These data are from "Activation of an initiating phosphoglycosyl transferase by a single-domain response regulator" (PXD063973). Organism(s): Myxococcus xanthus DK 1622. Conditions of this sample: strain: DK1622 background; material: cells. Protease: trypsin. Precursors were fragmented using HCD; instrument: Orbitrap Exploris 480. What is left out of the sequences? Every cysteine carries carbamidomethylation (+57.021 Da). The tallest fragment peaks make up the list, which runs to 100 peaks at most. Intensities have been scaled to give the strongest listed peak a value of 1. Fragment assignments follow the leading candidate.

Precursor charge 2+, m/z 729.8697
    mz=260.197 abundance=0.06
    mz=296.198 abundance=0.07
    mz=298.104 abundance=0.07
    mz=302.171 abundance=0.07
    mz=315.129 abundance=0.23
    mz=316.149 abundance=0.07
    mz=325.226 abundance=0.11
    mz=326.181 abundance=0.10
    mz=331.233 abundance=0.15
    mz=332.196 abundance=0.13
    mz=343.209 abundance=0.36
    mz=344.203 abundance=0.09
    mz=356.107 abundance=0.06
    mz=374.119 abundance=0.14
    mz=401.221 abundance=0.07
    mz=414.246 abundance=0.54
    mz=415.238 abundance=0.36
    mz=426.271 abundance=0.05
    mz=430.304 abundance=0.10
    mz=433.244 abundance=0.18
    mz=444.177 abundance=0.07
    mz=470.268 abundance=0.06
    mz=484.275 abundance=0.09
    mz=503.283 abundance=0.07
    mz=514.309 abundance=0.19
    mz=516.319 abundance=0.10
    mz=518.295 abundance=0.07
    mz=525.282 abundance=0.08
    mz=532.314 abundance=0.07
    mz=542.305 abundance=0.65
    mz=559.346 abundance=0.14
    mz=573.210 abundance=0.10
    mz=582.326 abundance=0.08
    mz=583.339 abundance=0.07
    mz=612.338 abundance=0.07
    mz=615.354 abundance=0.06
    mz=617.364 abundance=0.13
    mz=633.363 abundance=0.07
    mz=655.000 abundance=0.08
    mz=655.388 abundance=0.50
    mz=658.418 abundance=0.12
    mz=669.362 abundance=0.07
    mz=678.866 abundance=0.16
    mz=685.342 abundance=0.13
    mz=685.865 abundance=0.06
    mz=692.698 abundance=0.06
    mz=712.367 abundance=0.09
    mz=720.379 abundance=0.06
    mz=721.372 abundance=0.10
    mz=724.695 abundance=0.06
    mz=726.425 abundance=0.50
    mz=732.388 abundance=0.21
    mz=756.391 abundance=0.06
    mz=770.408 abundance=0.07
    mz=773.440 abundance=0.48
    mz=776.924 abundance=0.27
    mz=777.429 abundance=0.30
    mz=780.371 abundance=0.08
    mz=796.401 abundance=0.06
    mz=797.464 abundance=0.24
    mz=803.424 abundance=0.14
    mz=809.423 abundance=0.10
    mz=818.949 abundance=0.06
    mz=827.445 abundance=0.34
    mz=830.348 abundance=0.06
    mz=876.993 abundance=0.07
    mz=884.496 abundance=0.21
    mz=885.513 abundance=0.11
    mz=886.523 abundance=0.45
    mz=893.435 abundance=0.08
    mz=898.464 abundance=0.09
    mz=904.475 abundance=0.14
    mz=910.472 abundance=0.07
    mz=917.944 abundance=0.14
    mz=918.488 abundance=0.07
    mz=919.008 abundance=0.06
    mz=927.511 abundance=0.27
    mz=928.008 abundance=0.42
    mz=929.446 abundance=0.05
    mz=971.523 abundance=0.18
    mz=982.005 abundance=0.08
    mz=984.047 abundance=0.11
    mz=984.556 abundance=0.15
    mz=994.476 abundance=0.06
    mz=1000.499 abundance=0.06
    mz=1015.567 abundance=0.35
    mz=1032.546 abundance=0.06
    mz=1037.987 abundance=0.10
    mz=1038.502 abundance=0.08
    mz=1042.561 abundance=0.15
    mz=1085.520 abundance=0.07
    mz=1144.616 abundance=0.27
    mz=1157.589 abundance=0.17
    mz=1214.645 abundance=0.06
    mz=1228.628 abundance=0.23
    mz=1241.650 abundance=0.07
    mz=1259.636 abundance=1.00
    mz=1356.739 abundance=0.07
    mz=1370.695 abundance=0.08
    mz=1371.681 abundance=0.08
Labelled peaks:
260.20 y2 +LK
331.23 y3 +A
430.30 y4 +V
559.35 y5 +E
658.42 y6 +V
773.44 y7 +D
886.52 y8 +I
1015.57 y9 +E
1144.62 y10 +E
1259.64 y11 +D
315.13 b3 +AQD
444.18 b4 +E
573.21 b5 +E
685.34 y12-H2O++
298.10 b3-NH3
356.11 int. DEE-H2O
374.12 int. DEE
Peptide call: AQDEEIDVEVALK (0.99)
Modifications: none; Elemental formula: C62H103N15O25; Monoisotopic mass: 1457.7250 Da; Precursor mass error: -0.1 ppm; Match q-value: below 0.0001; Source protein: Protein kinase domain protein (MXAN_2077, Q1DAL7); Residues: 72-84; Residues whose order the peaks leave open: A1-Q2, L12-K13
Likely co-fragmented peptide: AFITVTPVKADASSAALQAPAR (3+, m/z 729.07): b3 332.20, y3 343.21, y4 414.25, b4 433.24, b5 532.31, y5 542.31, b6 633.36, y6 655.39, y7 726.43, y8 797.46, y9 884.50, y10 971.52, y11 1042.56, y12 1157.59, y13 1228.63